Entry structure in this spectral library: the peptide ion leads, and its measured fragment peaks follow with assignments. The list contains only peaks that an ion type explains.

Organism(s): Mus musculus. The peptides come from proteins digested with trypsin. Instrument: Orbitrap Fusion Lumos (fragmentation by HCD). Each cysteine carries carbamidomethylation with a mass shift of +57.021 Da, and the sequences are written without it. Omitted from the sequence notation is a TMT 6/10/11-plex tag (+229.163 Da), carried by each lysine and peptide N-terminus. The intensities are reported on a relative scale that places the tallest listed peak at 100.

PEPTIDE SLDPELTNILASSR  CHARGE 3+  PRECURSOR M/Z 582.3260
158.092 3 y1-NH3
175.119 10 y1
197.128 5 int LT-H2O
199.107 4 int PE-CO
200.139 6 int NI-CO
215.139 3 int LT
216.098 8 int TN
227.102 8 int PE
228.134 4 int NI
230.170 12 intact tag
245.124 6 y2-NH3
262.151 3 y2
317.202 6 b1
329.181 4 int LTN
332.156 5 y3-NH3
349.182 9 y3
403.193 3 y4-NH3
420.220 29 y4
430.286 8 b2
533.303 51 y5
545.313 100 b3
642.365 13 b4
646.388 18 y6
743.411 18 y7-NH3
760.430 20 y7
771.407 87 b5
844.451 7 y8-NH3
856.497 4 a6
861.478 17 y8
884.492 12 b6
957.537 3 y9-NH3
967.529 6 b7-H2O
974.564 6 y9
985.538 3 b7
1099.581 6 b8
Match confidence: 0.99

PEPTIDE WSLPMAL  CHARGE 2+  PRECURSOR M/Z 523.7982
132.102 8 y1
185.128 1 y2-H2O
201.105 9 int PM-CO
203.139 12 y2
229.100 7 int PM
230.170 18 intact tag
300.138 3 int PMA
388.254 4 a1
416.249 12 b1
475.285 7 a2
485.270 6 b2-H2O
503.281 52 b2
588.371 19 a3
598.355 13 b3-H2O
616.365 100 b3
713.418 10 b4
816.464 6 a5
844.457 15 b5
Match confidence: 0.98

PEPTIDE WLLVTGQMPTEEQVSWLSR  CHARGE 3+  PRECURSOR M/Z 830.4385
159.076 8 int TG
159.092 6 immonium W
171.113 8 int PT-CO
175.119 14 y1
181.097 8 int PT-H2O
186.087 7 int GQ
199.107 7 int PT
201.123 5 int VT
213.087 5 int TE-H2O
230.170 25 intact tag
231.097 5 int TE
245.124 5 y2-NH3
258.108 5 int EQ
262.151 10 y2
274.118 6 int SW
287.135 11 int TGQ
310.139 9 int PTE-H2O
328.150 6 int PTE
358.208 4 y3-NH3
369.141 4 int EEQ-H2O
375.235 10 y3
387.151 4 int EEQ
388.254 7 a1
416.249 33 b1
457.192 8 int PTEE
501.338 6 a2
529.333 61 b2
561.313 9 y4
585.251 7 int PTEEQ
614.422 6 a3
642.417 100 b3
648.346 21 y5
713.491 4 a4
741.485 62 b4
747.414 12 y6
824.523 3 b5-H2O
842.533 17 b5
858.450 4 y7-NH3
875.472 15 y7
881.547 6 b6-H2O
899.554 12 b6
986.506 3 y8-H2O
999.618 8 a7
1004.514 17 y8
1027.613 24 b7
1115.546 4 y9-H2O
1133.556 13 y9
1158.654 5 b8
1234.604 12 y10
1313.648 7 y11-H2O
1314.650 8 y11-H2O 13C
1331.657 36 y11
Match confidence: 0.99

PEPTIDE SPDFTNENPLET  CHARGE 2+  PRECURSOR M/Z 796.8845
230.170 100 intact tag
231.097 18 y2-H2O
289.207 9 a1
317.202 32 b1
340.187 13 int PLE
529.281 85 b3
648.355 7 a4
676.350 63 b4
704.288 6 int PDFTNE
749.401 9 a5
759.385 22 b5-H2O
777.397 41 b5
863.442 16 a6
873.427 6 b6-H2O
891.440 38 b6
992.487 24 a7
1020.482 43 b7
1106.531 15 a8
1117.498 16 b8-NH3
1134.524 78 b8
Match confidence: 0.99